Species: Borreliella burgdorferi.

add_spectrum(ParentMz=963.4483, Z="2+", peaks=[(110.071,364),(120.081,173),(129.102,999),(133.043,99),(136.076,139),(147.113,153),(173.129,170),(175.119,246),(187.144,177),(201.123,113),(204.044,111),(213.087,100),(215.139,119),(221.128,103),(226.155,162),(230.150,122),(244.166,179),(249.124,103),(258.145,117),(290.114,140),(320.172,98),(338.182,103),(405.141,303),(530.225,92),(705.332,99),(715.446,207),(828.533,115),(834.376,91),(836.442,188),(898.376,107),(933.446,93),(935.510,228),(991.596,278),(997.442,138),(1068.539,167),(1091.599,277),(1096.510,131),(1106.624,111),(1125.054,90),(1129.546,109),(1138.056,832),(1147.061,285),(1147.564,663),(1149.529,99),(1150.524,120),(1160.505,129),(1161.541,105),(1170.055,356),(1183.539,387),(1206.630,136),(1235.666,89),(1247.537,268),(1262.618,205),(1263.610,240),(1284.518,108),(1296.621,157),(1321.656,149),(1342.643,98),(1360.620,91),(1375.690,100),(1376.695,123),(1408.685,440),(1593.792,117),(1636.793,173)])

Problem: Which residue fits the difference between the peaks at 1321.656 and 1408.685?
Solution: Gap: 87.029 | Match: serine (S) | Residue mass: 87.032

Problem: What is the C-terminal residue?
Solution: Residue: arginine (R).

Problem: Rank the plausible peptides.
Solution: SW[+15.9949]DISDDGVVYTFHLR
Probability: 90%

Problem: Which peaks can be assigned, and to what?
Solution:
110.07 → imm(H)
120.08 → imm(F)
136.08 → imm(Y)
175.12 → y_1
290.11 → b_2
405.14 → b_3
836.44 → y_6
935.51 → y_7
1091.60 → y_9
1206.63 → y_10
1321.66 → y_11
1408.69 → y_12
1636.79 → y_14

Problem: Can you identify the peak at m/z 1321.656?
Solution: That peak, m/z 1321.656, is y_11: the last 11 residues (DDGVVYTFHLR), charge 1+.

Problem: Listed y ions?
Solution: y1, y6, y7, y9, y10, y11, y12 and y14.

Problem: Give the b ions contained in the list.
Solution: b2 and b3.

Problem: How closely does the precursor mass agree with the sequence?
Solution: The expected m/z is 963.4550, making the error -7.0 ppm.